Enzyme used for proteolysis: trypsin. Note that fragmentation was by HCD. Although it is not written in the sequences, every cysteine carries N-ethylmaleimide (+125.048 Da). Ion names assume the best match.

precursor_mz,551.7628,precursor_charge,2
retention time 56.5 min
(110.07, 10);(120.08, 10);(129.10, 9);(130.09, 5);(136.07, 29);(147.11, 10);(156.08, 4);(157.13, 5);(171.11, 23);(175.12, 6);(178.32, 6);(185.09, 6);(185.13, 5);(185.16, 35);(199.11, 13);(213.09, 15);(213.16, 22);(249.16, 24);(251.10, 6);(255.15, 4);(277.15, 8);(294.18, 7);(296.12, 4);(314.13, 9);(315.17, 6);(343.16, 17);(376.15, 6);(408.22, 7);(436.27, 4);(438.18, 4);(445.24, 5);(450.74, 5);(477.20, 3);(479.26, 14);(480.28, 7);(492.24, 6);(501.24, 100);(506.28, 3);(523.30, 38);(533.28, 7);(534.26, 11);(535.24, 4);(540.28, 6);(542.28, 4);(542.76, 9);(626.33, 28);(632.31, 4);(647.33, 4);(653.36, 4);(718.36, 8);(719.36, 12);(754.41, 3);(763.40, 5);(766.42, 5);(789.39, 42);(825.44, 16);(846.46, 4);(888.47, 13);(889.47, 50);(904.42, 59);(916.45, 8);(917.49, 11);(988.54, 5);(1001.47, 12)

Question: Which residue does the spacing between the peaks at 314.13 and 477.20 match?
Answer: The two peaks differ by 163.07; this matches tyrosine (Y), residue mass 163.06.

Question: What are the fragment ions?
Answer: 147.11 [y1 +K], 294.18 [y2 +F], 408.22 [y3 +N], 479.26 [y4 +A], 626.33 [y5 +F], 789.39 [y6 +Y], 904.42 [y7 +D], 1001.47 [y8 +P], 501.24 [y8++], 199.11 [b2 +TP], 314.13 [b3 +D], 477.20 [b4 +Y], 129.10 [y1-H2O], 130.09 [y1-NH3], 277.15 [y2-NH3], 492.24 [y8-H2O++], 296.12 [b3-H2O], 171.11 [a2], 542.76 [parent-H2O++], 185.09 [internal-PD-CO], 213.09 [internal-PD], 376.15 [internal-PDY], 120.08 [imm. F], 136.07 [imm. Y]

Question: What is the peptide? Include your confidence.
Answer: TPDYFANFK, probability 99%

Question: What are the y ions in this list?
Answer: y1, y2, y3, y4, y5, y6, y7 and y8.

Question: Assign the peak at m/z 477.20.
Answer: Ion: b4. m/z: 477.20. Corresponds to the first 4 residues (TPDY), charge 1+.